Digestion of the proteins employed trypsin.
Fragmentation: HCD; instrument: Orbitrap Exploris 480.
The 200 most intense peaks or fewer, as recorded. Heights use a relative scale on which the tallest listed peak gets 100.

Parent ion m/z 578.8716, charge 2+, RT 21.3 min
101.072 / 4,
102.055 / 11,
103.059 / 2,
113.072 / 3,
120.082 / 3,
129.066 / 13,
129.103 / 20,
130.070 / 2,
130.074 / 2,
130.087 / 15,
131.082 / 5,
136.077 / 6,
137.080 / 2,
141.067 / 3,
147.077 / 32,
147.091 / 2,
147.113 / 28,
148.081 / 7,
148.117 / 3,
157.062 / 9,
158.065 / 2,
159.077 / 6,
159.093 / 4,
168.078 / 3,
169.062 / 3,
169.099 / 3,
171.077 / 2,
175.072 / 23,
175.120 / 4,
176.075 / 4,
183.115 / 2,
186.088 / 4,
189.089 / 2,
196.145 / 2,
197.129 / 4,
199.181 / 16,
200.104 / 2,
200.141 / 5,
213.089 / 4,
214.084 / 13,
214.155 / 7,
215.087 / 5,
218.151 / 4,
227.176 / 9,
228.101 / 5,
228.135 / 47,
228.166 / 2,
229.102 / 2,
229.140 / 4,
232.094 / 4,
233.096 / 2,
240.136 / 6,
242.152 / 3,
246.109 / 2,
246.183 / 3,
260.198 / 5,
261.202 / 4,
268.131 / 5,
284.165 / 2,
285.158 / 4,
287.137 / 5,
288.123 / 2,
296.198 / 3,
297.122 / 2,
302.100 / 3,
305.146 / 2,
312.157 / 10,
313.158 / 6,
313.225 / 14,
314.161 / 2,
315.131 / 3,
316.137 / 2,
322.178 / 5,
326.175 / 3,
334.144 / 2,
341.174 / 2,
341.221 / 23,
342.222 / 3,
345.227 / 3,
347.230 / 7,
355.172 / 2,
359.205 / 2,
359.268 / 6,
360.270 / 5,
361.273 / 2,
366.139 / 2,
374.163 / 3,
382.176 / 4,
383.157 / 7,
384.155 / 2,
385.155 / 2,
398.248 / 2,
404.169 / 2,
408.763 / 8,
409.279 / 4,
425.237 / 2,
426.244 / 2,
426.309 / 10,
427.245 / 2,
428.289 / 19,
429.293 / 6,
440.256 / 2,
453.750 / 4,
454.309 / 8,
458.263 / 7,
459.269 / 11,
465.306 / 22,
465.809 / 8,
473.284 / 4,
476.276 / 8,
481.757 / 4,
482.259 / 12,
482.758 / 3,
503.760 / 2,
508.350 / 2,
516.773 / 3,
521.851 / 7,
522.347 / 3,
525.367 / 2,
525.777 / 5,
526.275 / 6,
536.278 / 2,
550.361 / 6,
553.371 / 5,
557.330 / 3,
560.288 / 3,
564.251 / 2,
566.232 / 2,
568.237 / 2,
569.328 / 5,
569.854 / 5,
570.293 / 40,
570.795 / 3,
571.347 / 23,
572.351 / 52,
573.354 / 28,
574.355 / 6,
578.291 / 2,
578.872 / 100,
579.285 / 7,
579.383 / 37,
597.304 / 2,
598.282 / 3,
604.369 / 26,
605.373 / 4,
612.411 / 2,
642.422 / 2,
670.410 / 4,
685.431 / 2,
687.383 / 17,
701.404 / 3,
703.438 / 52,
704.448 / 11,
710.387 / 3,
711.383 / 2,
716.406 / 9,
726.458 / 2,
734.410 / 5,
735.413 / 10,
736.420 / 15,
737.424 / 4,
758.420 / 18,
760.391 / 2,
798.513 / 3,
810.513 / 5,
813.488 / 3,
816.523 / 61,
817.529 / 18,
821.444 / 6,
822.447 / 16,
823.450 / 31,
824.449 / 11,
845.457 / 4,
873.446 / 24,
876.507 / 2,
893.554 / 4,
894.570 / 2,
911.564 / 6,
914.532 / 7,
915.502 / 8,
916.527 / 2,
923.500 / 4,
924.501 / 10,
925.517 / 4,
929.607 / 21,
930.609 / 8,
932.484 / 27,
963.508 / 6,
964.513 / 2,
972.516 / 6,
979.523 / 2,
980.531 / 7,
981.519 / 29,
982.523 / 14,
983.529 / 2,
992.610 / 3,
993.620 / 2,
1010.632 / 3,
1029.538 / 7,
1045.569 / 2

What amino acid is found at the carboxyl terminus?
K (lysine).

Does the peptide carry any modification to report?
The answer is no.

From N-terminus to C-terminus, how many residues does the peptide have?
A total of 11 residues.

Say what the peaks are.
y1	147.113
y2	246.183
y3	347.230
y4	476.276
y5	604.369
y6	703.438
y7	816.523
y7 2+	408.763
y8	929.607
y8 2+	465.306
y9 2+	521.851
y10 2+	550.361
b3	228.135
b4	341.221
b5	454.309
b6	553.371
b8	810.513
b9	911.564
b10	1010.632
y1-H2O	129.103
y1-NH3	130.087
y4-H2O	458.263
y6-H2O	685.431
y7-H2O	798.513
b9-H2O	893.554
b10-H2O	992.610
a3	200.141
a4	313.225
a5	426.309
prec 2+	578.872
immonium E	102.055
immonium E 13C	103.059
y1 13C	148.117
b3 13C	229.140
b4 13C	342.222
y8 2+ 13C	465.809
y5 13C	605.373
y6 13C	704.448
y7 13C	817.529
y8 13C	930.609
b10-H2O 13C	993.620

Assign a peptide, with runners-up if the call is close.
GGLLLVKETVK
P(correct): 99%
Next best: none close
Further peaks fit a co-eluting peptide: LISEGSVGAGLR, charge 2, m/z 579.83; its peaks: y1 175.120, b2 227.176, y3 345.227, y5 473.284, y6 572.351, y8 716.406, y9 845.457, y10 932.484, y11 1045.569